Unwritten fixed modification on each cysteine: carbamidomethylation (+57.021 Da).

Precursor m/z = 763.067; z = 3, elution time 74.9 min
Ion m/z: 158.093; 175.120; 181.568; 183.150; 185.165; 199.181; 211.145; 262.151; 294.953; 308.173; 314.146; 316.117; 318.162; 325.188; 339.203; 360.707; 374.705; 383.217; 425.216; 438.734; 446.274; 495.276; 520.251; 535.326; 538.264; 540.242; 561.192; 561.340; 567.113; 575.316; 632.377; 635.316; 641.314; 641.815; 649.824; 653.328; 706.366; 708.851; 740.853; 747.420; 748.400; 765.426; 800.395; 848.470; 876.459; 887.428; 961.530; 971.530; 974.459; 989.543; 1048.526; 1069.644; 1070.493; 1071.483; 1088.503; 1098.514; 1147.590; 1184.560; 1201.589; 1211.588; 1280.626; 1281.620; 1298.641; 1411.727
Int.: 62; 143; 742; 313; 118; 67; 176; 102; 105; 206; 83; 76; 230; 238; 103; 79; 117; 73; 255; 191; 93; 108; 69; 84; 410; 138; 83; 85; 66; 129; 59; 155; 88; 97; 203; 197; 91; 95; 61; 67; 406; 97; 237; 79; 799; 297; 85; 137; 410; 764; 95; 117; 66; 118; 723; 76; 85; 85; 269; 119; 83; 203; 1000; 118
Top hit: K[+42.0106]HTEPLQLPLNSSFLDYSR (prob. 0.90)
PTMs: acetylation on K1 | Calculated mass: 2286.1644 Da | Explained intensity: 78% | Bonds covered: 16 of 18 | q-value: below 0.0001 | Species: Saccharomyces cerevisiae | Order not fixed by the main ion series: K1-H2, T3-E4
Labelled peaks:
m/z 158.09: y1-NH3
m/z 175.12: y1
m/z 183.15: PL-CO internal
m/z 211.15: PL internal
m/z 262.15: y2
m/z 308.17: b2
m/z 318.16: b5++
m/z 325.19: PLN internal
m/z 339.20: PLQ internal
m/z 374.71: b6++
m/z 425.22: y3
m/z 438.73: b7++
m/z 495.28: b8++
m/z 520.25: b4-H2O
m/z 538.26: b4
m/z 540.24: y4
m/z 635.32: b5
m/z 641.31: y11-NH3++
m/z 641.82: y11-NH3++ iso1
m/z 649.82: y11++
m/z 653.33: y5
m/z 706.37: y12++
m/z 748.40: b6
m/z 800.40: y6
m/z 848.47: a7
m/z 876.46: b7
m/z 887.43: y7
m/z 971.53: b8-H2O
m/z 974.46: y8
m/z 989.54: b8
m/z 1048.53: b18-NH3++
m/z 1070.49: y9-H2O
m/z 1071.48: y9-NH3
m/z 1088.50: y9
m/z 1184.56: y10-NH3
m/z 1201.59: y10
m/z 1280.63: y11-H2O
m/z 1281.62: y11-NH3
m/z 1298.64: y11
m/z 1411.73: y12

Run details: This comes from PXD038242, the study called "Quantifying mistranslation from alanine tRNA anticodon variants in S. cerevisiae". The specimen is from Saccharomyces cerevisiae. The sample: material: cells; medium: medium lacking leucine and uracil. For digestion, trypsin was used. MS/MS on Orbitrap Eclipse, fragmentation by HCD.